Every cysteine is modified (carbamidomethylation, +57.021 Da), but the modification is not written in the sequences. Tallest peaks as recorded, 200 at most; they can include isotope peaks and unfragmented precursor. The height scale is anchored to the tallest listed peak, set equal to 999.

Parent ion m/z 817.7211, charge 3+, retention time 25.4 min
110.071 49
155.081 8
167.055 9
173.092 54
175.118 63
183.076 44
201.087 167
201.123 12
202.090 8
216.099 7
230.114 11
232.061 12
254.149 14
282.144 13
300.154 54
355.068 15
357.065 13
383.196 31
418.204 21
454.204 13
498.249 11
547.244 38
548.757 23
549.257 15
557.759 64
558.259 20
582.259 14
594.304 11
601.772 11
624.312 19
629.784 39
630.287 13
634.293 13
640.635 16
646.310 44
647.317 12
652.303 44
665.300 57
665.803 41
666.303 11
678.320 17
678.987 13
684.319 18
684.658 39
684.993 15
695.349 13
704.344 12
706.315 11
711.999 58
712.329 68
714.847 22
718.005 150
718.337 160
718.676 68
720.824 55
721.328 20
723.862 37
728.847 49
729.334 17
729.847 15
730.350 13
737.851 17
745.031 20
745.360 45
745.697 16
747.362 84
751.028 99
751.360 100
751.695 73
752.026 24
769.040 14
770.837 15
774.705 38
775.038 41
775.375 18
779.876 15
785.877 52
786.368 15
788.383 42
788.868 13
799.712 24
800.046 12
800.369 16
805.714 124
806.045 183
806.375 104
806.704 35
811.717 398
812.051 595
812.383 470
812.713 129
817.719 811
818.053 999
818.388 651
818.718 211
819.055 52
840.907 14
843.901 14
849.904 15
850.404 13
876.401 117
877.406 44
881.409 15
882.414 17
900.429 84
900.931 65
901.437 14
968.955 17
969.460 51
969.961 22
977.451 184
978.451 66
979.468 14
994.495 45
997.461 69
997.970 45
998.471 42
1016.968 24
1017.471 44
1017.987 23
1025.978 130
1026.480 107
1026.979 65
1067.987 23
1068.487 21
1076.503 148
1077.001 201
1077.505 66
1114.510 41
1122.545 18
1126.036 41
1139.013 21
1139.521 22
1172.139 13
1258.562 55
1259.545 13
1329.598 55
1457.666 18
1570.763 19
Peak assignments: 175.118 -> y(1) | 418.204 -> y(3) | 547.244 -> y(4) | 646.310 -> y(5) | 747.362 -> y(6) | 876.401 -> y(7) | 977.451 -> y(8) | 1114.510 -> y(9) | 557.759 -> y(9) 2+ | 1258.562 -> y(11) | 629.784 -> y(11) 2+ | 1329.598 -> y(12) | 665.300 -> y(12) 2+ | 1457.666 -> y(13) | 729.334 -> y(13) 2+ | 785.877 -> y(14) 2+ | 849.904 -> y(15) 2+ | 900.429 -> y(16) 2+ | 968.955 -> y(17) 2+ | 997.461 -> y(18) 2+ | 1025.978 -> y(19) 2+ | 1076.503 -> y(20) 2+ | 718.005 -> y(20) 3+ | 1126.036 -> y(21) 2+ | 751.028 -> y(21) 3+ | 774.705 -> y(22) 3+ | 201.087 -> b(2) | 300.154 -> b(3) | 652.303 -> b(7) | 881.409 -> b(9) | 994.495 -> b(10) | 1122.545 -> b(11) | 737.851 -> b(15) 2+ | 788.383 -> b(16) 2+ | 1017.471 -> b(20) 2+ | 1139.013 -> b(22) 2+ | 548.757 -> y(9)-H2O 2+ | 720.824 -> y(13)-NH3 2+ | 840.907 -> y(15)-H2O 2+ | 1016.968 -> y(19)-H2O 2+ | 1067.987 -> y(20)-NH3 2+ | 183.076 -> b(2)-H2O | 282.144 -> b(3)-H2O | 383.196 -> b(4)-H2O | 634.293 -> b(7)-H2O | 728.847 -> b(15)-H2O 2+ | 843.901 -> b(17)-H2O 2+ | 173.092 -> a(2) | 624.312 -> a(7) | 811.717 -> parent-H2O 3+ | 817.719 -> parent 3+ | 201.123 -> int VT | 216.099 -> int TGG | 230.114 -> int TQ | 110.071 -> Imm-H | 202.090 -> b(2) iso1 | 549.257 -> y(9)-H2O 2+ iso1 | 558.259 -> y(9) 2+ iso1 | 630.287 -> y(11) 2+ iso1 | 647.317 -> y(5) iso1 | 665.803 -> y(12) 2+ iso1 | 666.303 -> y(12) 2+ iso2 | 718.337 -> y(20) 3+ iso1 | 718.676 -> y(20) 3+ iso2 | 721.328 -> y(13)-NH3 2+ iso1 | 751.360 -> y(21) 3+ iso1 | 751.695 -> y(21) 3+ iso2 | 752.026 -> y(21) 3+ iso3 | 775.038 -> y(22) 3+ iso1 | 775.375 -> y(22) 3+ iso2 | 812.051 -> parent-H2O 3+ iso1 | 812.383 -> parent-H2O 3+ iso2 | 812.713 -> parent-H2O 3+ iso3 | 818.053 -> parent 3+ iso1 | 818.388 -> parent 3+ iso2 | 818.718 -> parent 3+ iso3 | 850.404 -> y(15) 2+ iso1 | 877.406 -> y(7) iso1 | 900.931 -> y(16) 2+ iso1 | 901.437 -> y(16) 2+ iso2 | 978.451 -> y(8) iso1 | 997.970 -> y(18) 2+ iso1 | 998.471 -> y(18) 2+ iso2 | 1026.480 -> y(19) 2+ iso1 | 1026.979 -> y(19) 2+ iso2 | 1068.487 -> y(20)-NH3 2+ iso1 | 1077.001 -> y(20) 2+ iso1 | 1077.505 -> y(20) 2+ iso2 | 1139.521 -> b(22) 2+ iso1
Matches:
1. Q[+0.9840]AVTGGHTQIQAGSHTETVEQDR - 0.99
Chemical formula: C99H159N33O40; Measured neutral mass: 2450.141 Da; Order not shown by the fragments: G13-S14, Q21-D22

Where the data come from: This sample is of Homo sapiens origin. The spectra were recorded with HCD fragmentation.